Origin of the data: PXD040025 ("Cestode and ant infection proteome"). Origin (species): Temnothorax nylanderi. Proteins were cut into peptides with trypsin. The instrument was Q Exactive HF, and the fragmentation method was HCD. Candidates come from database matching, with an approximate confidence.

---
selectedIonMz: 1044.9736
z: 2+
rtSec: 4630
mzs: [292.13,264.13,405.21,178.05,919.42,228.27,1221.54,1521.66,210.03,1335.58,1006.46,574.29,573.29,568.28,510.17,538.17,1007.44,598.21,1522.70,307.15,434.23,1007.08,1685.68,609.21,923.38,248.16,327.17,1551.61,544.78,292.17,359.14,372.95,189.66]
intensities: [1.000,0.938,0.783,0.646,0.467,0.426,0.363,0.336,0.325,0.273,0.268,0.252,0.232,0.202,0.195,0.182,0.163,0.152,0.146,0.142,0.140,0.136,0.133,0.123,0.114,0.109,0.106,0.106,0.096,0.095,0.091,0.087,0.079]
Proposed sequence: [Carbamidomethyl]-AYLYWNSQSPQMEGETK, 0.70
Neutral mass: 2087.933 Da
Ions assigned: 248.16 is y2 | 434.23 is y4 | 919.42 is y8 | 1006.46 is y9 | 1221.54 is y11 | 1335.58 is y12 | 1521.66 is y13 | 292.13 is b2 | 405.21 is b3 | 568.28 is b4 | 264.13 is a2